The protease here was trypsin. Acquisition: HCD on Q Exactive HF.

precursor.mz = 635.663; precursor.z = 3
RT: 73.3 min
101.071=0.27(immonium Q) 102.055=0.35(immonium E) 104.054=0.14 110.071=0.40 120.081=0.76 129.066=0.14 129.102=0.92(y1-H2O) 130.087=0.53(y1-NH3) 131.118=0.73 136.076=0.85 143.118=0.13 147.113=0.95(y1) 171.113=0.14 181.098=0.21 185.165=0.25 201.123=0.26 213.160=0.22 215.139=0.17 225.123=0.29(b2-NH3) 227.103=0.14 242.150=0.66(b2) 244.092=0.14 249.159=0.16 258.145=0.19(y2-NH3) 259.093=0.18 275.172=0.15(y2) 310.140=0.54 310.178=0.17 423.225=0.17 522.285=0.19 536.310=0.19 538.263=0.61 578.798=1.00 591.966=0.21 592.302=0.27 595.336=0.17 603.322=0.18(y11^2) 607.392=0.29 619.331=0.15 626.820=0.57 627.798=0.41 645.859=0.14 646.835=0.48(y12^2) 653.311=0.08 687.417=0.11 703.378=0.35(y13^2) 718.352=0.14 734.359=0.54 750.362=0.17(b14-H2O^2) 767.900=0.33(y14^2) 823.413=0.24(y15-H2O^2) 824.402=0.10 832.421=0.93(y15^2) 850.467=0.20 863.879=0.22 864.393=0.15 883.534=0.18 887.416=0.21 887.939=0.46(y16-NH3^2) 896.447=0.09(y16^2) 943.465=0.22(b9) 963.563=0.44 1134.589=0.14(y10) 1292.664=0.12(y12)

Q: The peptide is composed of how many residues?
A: 17 residues.

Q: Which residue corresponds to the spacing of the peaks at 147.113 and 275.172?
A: The two peaks differ by 128.059; this matches glutamine (Q), residue mass 128.059.

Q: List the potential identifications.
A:
#1 LQEELSAATDRICSLQK, probability 0.99

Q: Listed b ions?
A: b2 and b9.

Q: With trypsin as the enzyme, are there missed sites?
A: missed=1; after R11.

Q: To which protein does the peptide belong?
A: RUN and FYVE domain-containing protein 1 (Rufy1, Q8BIJ7), residues 343 to 359.